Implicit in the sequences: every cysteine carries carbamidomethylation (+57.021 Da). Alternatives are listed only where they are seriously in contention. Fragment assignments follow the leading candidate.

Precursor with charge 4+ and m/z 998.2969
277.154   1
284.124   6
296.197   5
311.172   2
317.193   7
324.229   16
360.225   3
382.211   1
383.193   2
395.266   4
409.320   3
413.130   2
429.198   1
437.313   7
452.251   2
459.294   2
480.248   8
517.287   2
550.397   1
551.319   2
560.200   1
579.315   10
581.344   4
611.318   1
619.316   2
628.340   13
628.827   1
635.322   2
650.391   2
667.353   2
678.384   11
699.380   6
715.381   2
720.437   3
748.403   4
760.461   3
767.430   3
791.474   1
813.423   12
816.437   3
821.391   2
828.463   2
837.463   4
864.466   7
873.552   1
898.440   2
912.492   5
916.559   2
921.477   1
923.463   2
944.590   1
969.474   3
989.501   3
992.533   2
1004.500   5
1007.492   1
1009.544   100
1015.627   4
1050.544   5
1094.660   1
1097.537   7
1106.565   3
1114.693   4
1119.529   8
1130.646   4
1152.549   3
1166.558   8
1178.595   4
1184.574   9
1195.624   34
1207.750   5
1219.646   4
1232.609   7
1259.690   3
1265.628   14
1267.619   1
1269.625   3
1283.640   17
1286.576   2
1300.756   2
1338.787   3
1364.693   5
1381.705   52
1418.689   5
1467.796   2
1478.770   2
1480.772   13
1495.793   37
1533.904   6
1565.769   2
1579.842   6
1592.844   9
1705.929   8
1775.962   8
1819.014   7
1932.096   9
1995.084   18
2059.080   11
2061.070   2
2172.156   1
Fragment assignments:
317.193  y3 +AAR
628.340  y6 +PVD
699.380  y7 +A
813.423  y8 +N
912.492  y9 +V
1009.544  y10 +P
1195.624  y11 +W
1381.705  y12 +W
1480.772  y13 +V
1579.842  y14 +V
1775.962  y16 +PV
2059.080  y19 +PDA
2172.156  y20 +L
277.154  b2 +LY
898.440  b8
969.474  b9 +A
1097.537  b10 +Q
1184.574  b11 +S
1283.640  b12 +V
1495.793  b14 +VL
748.403  b14++
1592.844  b15 +P
1705.929  b16 +L
1819.014  b17 +L
1932.096  b18 +L
611.318  y6-NH3
1178.595  y11-NH3
1166.558  b11-H2O
1265.628  b12-H2O
1364.693  b13-H2O
1478.770  b14-NH3
1467.796  a14
284.124  int(PDA)
296.197  int(PVV)
311.172  int(PVN)
324.229  int(LPL)
382.211  int(PVNA)
383.193  int(DAPV)
395.266  int(PVVV)
437.313  int(LPLL)
480.248  int(PDAPV)
579.315  int(PDAPVV)
581.344  int(PVVVW)
767.430  int(PVVVWW)
First choice: LYGEAINHAQSVVLPLLLPDAPVVVWWPVNAPVDAAR
Match probability: 99%
Modifications: none
Elemental formula: C188H289N47O49
Theoretical neutral mass: 3989.1567 Da
Mass error: +0.4 ppm
Intensity explained: 73%
Backbone bonds with an ion: 22 of 36
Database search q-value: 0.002
From protein: Glucose-6-phosphate dehydrogenase subunit (SRIMR7_31465, A0ABY3Z8Q1)
Protein positions: 101-137
Measured neutral mass: 3989.158 Da

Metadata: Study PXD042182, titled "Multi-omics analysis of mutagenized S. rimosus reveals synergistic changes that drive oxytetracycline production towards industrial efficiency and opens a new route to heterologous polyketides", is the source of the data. The sample derives from Streptomyces rimosus subsp. rimosus. Sample details: material: cells. Protein digestion was performed with trypsin. Spectra from Q Exactive HF. These are deconvoluted peaks, so an ion of higher charge, the precursor included, can appear at its 1+ m/z.